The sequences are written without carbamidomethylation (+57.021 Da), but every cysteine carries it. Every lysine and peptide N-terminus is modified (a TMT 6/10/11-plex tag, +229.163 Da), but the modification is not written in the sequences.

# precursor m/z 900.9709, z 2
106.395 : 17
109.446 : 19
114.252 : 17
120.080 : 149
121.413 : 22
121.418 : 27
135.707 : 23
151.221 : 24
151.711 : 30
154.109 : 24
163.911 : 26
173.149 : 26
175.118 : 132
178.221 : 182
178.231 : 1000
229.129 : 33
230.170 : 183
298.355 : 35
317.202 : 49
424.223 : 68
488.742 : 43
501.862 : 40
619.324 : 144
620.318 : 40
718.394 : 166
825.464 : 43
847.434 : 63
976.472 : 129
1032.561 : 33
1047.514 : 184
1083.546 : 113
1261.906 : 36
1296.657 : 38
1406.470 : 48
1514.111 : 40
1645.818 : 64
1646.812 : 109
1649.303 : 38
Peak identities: 175.118 y1 +R | 825.464 y7 | 1083.546 y9 +EE | 1296.657 y11 +NV | 317.202 b1 +S | 619.324 b4 +STN | 718.394 b5 +V | 847.434 b6 +E | 976.472 b7 +E | 1047.514 b8 +A | 229.129 y2-NH3 | 120.080 imm. F | 230.170 intact tag
Proposed sequence: SSTNVEEAFFTLAR (confident, 99%)
Modifications: only the fixed ones | Source protein: Ras-related protein Rab-8B (Rab8b, P70550) | Organism: Rattus norvegicus

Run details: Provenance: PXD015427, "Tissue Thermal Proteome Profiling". The origin of the sample is Rattus norvegicus. Heated tissue or blood lysates processed with modified SP3, trypsin digestion, TMT10 labelling; shotgun LC-MS/MS on Q Exactive and Orbitrap Fusion Lumos. Peptides were produced with trypsin as the protease. The experiment used HCD for fragmentation.